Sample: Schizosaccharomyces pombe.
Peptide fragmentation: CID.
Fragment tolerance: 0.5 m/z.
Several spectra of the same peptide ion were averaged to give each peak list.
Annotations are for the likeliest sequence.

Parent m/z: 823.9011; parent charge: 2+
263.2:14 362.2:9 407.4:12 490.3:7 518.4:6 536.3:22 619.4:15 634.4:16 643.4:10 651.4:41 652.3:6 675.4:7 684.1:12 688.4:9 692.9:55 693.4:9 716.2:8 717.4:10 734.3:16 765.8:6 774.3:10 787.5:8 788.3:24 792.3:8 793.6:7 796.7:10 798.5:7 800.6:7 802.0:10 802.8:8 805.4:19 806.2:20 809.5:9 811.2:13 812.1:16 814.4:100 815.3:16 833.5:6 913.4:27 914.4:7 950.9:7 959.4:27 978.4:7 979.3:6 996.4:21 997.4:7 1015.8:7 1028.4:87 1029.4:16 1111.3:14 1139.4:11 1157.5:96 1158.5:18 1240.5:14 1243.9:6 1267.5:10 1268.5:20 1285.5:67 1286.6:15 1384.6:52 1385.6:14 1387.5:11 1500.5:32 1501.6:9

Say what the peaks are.
536.3 y(4)+; 651.4 y(5)+ +D; 814.4 y(6)+ +Y; 913.4 y(7)+ +V; 1028.4 y(8)+ +D; 1157.5 y(9)+ +E; 1285.5 y(10)+ +Q; 643.4 y(10)++; 1384.6 y(11)+ +V; 692.9 y(11)++; 774.3 y(12)++ +Y; 263.2 b(2)+ +VY; 362.2 b(3)+ +V; 490.3 b(4)+ +Q; 619.4 b(5)+ +E; 734.3 b(6)+ +D; 833.5 b(7)+ +V; 996.4 b(8)+ +Y; 1111.3 b(9)+ +D; 1240.5 b(10)+ +E; 1387.5 b(11)+ +F; 1500.5 b(12)+ +I; 518.4 y(4)-H2O+; 1139.4 y(9)-H2O+; 1267.5 y(10)-H2O+; 1268.5 y(10)-NH3+; 716.2 b(6)-H2O+; 978.4 b(8)-H2O+; 805.4 a(7)+; 634.4 y(10)-H2O++ or y(5)-NH3+; 652.3 y(5)+ iso1; 914.4 y(7)+ iso1; 997.4 b(8)+ iso1; 1029.4 y(8)+ iso1; 1158.5 y(9)+ iso1; 1286.6 y(10)+ iso1; 1385.6 y(11)+ iso1; 1501.6 b(12)+ iso1

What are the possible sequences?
{"VYVQEDVYDEFIK": "99%"}

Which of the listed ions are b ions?
b2, b3, b4, b5, b6, b7, b8, b9, b10, b11 and b12.

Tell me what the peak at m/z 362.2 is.
At m/z 362.2 the ion is b(3)+, which denotes the first 3 residues (VYV), charge 1+.

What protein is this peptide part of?
Putative aldehyde dehydrogenase-like protein C9E9.09c (SPAC9E9.09c, O14293), residues 310 to 322.